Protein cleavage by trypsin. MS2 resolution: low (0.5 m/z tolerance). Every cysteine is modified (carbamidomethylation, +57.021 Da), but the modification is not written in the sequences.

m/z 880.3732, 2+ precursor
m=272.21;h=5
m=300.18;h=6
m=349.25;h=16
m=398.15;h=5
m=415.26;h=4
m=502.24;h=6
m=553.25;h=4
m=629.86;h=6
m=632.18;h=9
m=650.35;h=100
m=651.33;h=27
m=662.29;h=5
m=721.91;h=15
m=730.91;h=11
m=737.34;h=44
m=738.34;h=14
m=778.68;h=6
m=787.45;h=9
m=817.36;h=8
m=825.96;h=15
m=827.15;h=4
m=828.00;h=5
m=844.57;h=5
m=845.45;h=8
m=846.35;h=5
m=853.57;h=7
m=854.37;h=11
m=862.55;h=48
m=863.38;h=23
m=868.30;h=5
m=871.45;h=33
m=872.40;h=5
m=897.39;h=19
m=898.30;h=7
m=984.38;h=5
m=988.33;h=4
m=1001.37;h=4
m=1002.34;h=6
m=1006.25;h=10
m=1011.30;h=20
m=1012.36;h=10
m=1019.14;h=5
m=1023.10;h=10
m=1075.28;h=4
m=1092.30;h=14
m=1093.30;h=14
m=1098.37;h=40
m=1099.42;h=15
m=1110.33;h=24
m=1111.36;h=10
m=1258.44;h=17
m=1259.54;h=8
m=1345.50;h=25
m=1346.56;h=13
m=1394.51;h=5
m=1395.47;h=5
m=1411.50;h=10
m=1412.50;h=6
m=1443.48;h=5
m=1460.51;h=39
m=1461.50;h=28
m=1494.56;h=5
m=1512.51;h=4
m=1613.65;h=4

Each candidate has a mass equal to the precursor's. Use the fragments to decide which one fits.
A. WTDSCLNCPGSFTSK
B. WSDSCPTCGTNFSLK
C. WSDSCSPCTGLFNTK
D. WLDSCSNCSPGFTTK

D: WLDSCSNCSPGFTTK.

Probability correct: 99%
Explained peaks:
mz,ion
349.25,y3
553.25,y5
650.35,y6
737.34,y7
897.39,y8
1011.30,y9
1098.37,y10
1258.44,y11
629.86,y11(2+)
1345.50,y12
1460.51,y13
730.91,y13(2+)
787.45,y14(2+)
300.18,b2
415.26,b3
502.24,b4
662.29,b5
1110.33,b9
1411.50,b12
1512.51,b13
1613.65,b14
1443.48,y13-17
721.91,y13-18(2+)
398.15,b3-17
1006.25,b8-17
1092.30,b9-18
1093.30,b9-17
1394.51,b12-17
1494.56,b13-18
272.21,a2
871.45,parent-18(2+)
651.33,y6 13C
738.34,y7 13C
898.30,y8 13C
1012.36,y9 13C
1099.42,y10 13C
1111.36,b9 13C
1259.54,y11 13C
1346.56,y12 13C
1395.47,b12-17 13C
1412.50,b12 13C
1461.50,y13 13C